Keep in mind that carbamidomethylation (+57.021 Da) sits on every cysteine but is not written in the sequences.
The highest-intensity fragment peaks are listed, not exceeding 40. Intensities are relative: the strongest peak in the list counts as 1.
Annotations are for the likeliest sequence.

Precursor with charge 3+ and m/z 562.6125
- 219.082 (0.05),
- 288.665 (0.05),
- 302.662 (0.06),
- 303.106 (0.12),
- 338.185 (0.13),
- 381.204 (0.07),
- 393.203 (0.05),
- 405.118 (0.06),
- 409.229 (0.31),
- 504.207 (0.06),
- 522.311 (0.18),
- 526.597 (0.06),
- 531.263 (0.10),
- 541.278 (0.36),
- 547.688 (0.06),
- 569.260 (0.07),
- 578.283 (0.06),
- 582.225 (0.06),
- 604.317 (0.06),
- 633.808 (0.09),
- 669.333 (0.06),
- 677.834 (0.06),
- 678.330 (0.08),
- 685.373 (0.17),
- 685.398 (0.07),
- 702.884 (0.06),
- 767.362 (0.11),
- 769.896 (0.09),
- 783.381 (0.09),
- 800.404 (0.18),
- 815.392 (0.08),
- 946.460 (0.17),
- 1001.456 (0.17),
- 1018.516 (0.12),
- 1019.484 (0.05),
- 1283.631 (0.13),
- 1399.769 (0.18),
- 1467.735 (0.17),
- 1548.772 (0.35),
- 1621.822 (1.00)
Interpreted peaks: 409.229 y(3) +PHR; 522.311 y(4) +L; 685.373 y(5) +Y; 800.404 y(6) +D; 1018.516 y(8) +AF; 578.283 y(9) 2+ +H; 1283.631 y(10) +Q; 677.834 y(11) 2+ +A; 1467.735 y(12) +L; 769.896 y(13) 2+ +A; 219.082 b(2) +M(ox)A; 531.263 b(5) +LAQ; 1001.456 b(9); 783.381 y(6)-NH3; 633.808 y(10)-NH3 2+; 669.333 y(11)-NH3 2+; 604.317 b(6)-CH4SO; 541.278 prec-CH4SO 3+; 678.330 y(11) 2+ isotope
Proposed peptides:
1. M(ox)ALAQHAFDYLPHR: 0.99
Modified residues: oxidation on M1 | Calculated mass: 1684.8144 Da | Mass error: +0.8 ppm | From protein: Ribonuclease D (CCNA_03717, A0A0H3CFR3) | Protein positions: 175-188 | Taxon: Caulobacter vibrioides

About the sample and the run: Sampled organism(s): Caulobacter vibrioides NA1000. Experimental condition: strain: NA1000; material: whole cells. Proteins were proteolysed with trypsin. The mass spectrometer was timsTOF Pro.